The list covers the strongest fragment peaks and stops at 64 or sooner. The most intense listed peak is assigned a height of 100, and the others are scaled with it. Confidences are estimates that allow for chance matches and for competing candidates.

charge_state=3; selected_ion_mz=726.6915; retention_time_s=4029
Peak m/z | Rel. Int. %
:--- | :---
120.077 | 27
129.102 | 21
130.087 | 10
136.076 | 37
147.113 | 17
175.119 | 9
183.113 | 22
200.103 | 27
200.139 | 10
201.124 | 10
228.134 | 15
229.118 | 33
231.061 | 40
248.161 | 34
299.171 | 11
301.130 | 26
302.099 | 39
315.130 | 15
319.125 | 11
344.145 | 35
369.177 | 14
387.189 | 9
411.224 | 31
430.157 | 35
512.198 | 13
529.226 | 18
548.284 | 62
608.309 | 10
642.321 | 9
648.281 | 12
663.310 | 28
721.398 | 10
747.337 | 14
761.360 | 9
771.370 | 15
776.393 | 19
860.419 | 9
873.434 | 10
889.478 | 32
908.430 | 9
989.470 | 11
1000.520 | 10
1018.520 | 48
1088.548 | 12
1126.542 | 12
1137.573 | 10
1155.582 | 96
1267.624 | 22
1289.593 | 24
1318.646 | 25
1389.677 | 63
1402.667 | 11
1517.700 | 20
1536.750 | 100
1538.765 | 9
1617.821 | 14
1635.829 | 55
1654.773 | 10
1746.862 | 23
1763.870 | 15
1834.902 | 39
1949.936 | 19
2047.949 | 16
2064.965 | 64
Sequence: LN[Deamidated]DAQVFAYHELIDHYTK (secure, 98%)
Modifications: deamidation on N2
Calculated monoisotopic mass: 2177.0429 Da
Precursor mass error: +4.5 ppm
Intensity explained: 81%
Bond coverage: 17 of 17
Protein: Nitric-oxide reductase (MELA_02434, A0A564ZL33)
Protein positions: 164-181
Measured neutral mass: 2177.053 Da
Peak labels:
- y1-18, 129.102
- y1-17, 130.087
- immonium Y, 136.076
- y1, 147.113
- AQ internal, 200.103
- QV-28 internal, 200.139
- a2, 201.124
- QV internal, 228.134
- b2, 229.118
- N[Deamidated]D internal, 231.061
- y2, 248.161
- AQV internal, 299.171
- YH internal, 301.130
- N[Deamidated]DA internal, 302.099
- DAQ internal, 315.130
- b3, 344.145
- y3, 411.224
- N[Deamidated]DAQ internal, 430.157
- y4, 548.284
- y5, 663.310
- b7-18, 771.370
- y6, 776.393
- b8, 860.419
- y14-18(2+), 873.434
- y7, 889.478
- y8-18, 1000.520
- y8, 1018.520
- y9-18, 1137.573
- y9, 1155.582
- b11, 1289.593
- y10, 1318.646
- y11, 1389.677
- b12, 1402.667
- y12, 1536.750
- y13-18, 1617.821
- y13, 1635.829
- y14-17, 1746.862
- y14, 1763.870
- y15, 1834.902
- y16, 1949.936
- y17-17, 2047.949
- y17, 2064.965

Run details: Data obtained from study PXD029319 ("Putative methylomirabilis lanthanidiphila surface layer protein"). The material is from Candidatus Methylomirabilis lanthanidiphila. Sample conditions: material: enriched S-layer patches from bioreactor enrichment culture; medium: nitrite mineral medium with methane; extract: S-layer enrichment (SDS boiling, ultracentrifugation). Protein digestion was performed with trypsin. Source instrument: Q Exactive.